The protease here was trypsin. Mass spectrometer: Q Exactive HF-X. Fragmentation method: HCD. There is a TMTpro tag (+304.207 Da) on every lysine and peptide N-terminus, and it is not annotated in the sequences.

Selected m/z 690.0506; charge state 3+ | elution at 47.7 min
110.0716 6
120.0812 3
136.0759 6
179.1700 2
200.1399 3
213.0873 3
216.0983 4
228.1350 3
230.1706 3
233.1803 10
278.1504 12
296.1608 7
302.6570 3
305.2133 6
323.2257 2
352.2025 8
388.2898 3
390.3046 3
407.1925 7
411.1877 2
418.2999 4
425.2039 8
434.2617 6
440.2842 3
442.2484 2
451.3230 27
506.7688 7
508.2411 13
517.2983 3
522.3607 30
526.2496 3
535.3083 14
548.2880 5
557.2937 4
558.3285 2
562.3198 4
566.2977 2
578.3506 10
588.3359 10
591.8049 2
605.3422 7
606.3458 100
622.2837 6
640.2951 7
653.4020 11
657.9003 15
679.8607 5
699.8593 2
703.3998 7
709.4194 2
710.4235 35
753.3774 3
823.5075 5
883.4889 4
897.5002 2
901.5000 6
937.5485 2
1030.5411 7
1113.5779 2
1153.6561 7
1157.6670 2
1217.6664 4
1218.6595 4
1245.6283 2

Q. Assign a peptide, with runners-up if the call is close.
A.
1. ETAPPTETNLGMAK (0.99)

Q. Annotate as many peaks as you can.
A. 606.3458 (b3), 710.4235 (y4), 522.3607 (y2), 451.3230 (y1), 535.3083 (b2), 278.1504 (int PPT-H2O), 653.4020 (y3), 588.3359 (b3-H2O), 578.3506 (a3), 425.2039 (int PPTE), 640.2951 (int PPTETN), 703.3998 (b4), 1030.5411 (b7), 296.1608 (int PPT), 901.5000 (b6), 434.2617 (b1), 823.5075 (y5), 883.4889 (b6-H2O), 216.0983 (int TN), 200.1399 (int NL-CO), 228.1350 (int NL), 517.2983 (b2-H2O), 1245.6283 (b9), 1113.5779 (b8-H2O), 937.5485 (y6)

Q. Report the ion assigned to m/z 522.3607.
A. m/z 522.3607 is labelled y2, which refers to the last 2 residues (AK), charge 1+.

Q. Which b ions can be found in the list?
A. b1, b2, b3, b4, b6, b7 and b9.

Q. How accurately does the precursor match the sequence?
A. +6.4 ppm, based on a calculated m/z of 690.0462.